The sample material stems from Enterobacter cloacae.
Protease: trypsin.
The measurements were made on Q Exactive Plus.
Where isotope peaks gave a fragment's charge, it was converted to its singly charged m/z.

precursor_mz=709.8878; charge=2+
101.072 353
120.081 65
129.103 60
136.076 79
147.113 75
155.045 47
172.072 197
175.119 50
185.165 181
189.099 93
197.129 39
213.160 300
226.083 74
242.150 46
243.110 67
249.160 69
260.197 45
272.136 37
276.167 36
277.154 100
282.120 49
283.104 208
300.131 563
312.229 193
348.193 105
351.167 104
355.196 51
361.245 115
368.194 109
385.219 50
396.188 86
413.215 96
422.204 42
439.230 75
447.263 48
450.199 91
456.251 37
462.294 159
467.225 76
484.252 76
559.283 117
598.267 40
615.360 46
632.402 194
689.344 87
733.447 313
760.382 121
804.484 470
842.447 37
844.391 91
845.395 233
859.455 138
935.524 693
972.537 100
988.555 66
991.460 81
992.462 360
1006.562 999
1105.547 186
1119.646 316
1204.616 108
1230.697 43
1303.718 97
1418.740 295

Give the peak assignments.
147.11 -> y(1) | 260.20 -> y(2) | 361.25 -> y(3) | 462.29 -> y(4) | 632.40 -> y(6) | 733.45 -> y(7) | 804.48 -> y(8) | 935.52 -> y(9) | 1006.56 -> y(10) | 1119.65 -> y(11) | 172.07 -> b(2) | 300.13 -> b(3) | 413.22 -> b(4) | 484.25 -> b(5) | 129.10 -> y(1)-H2O | 988.56 -> y(10)-H2O | 155.05 -> b(2)-NH3 | 282.12 -> b(3)-H2O | 283.10 -> b(3)-NH3 | 396.19 -> b(4)-NH3 | 467.23 -> b(5)-NH3 | 598.27 -> b(6)-NH3 | 272.14 -> a(3) | 385.22 -> a(4) | 242.15 -> int QL | 243.11 -> int NQ | 101.07 -> imm(Q)

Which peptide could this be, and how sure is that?
GNQLAMATGLTTLK
Estimated confidence: near certain, 99%
Not ruled out: nothing close

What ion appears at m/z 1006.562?
mz=1006.562; ion=y(10); description=the last 10 residues (AMATGLTTLK), charge 1+

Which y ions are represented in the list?
y1, y2, y3, y4, y6, y7, y8, y9, y10 and y11.

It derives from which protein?
Diaminobutyrate--2-oxoglutarate transaminase (DN595_09160, A0AB37VMP6), residues 323 to 336; it is shared, with other genes numbering 6.

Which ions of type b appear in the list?
b2, b3, b4 and b5.